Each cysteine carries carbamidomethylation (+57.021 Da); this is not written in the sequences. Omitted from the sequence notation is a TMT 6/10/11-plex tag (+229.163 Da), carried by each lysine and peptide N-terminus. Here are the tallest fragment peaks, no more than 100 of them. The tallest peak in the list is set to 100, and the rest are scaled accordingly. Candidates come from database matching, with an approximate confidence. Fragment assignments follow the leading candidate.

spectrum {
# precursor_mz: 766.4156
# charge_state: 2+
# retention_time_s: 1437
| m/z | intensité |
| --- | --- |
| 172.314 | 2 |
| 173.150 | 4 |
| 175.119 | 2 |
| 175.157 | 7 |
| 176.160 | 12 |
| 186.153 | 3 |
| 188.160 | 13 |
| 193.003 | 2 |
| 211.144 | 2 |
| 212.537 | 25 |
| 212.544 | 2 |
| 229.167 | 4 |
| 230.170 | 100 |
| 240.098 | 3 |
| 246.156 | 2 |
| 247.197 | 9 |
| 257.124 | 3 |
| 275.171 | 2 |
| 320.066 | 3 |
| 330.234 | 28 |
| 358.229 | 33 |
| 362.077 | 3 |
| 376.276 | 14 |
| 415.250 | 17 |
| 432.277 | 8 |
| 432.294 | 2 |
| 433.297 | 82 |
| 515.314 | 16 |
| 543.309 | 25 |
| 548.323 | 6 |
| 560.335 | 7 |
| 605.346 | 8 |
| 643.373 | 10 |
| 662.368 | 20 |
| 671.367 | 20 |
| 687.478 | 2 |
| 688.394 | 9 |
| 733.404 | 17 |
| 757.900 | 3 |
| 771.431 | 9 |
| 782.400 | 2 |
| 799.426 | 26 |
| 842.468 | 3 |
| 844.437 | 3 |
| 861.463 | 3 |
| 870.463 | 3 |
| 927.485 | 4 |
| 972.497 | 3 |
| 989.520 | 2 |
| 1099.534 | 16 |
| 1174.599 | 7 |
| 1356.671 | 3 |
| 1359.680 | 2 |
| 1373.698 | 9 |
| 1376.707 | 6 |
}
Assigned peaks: [(230.170, "whole tag"), (257.124, "int QQ"), (330.234, "a1"), (358.229, "b1"), (376.276, "y1"), (415.250, "b2"), (433.297, "y2"), (515.314, "a3"), (543.309, "b3"), (548.323, "y3"), (605.346, "y4"), (643.373, "a4"), (662.368, "y5"), (671.367, "b4"), (733.404, "y6"), (757.900, "parent-NH3^2+"), (771.431, "a5"), (782.400, "b5-NH3"), (799.426, "b5"), (842.468, "a6"), (844.437, "y7-NH3"), (861.463, "y7"), (870.463, "b6"), (927.485, "b7"), (972.497, "y8-NH3"), (989.520, "y8"), (1099.534, "b9"), (1174.599, "y10")]
Assignment: QGQQQAGGDGK (prob. 0.99)
Mods: only the fixed ones
Monoisotopic mass: 1530.8156 Da
Cleavages seen: 10 of 10
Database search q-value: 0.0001
Protein match: Heterogeneous nuclear ribonucleoprotein U (Hnrnpu, Q8VEK3)
Protein positions: 200-210
Species: Mus musculus
Precursor neutral mass: 1530.817 Da

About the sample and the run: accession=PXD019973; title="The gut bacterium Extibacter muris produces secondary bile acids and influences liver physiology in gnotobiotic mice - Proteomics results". Sample source (organism): Mus musculus. Liver lysed in urea/CHAPS buffer, desalted, TMT-10-plex labelled; nano-UPLC (C18, 150 min gradient) on Q Exactive HF; search against mouse UniProt in ProteomeDiscoverer 2.2. Sample details: material: liver. enzyme=trypsin. Source instrument: Q Exactive HF.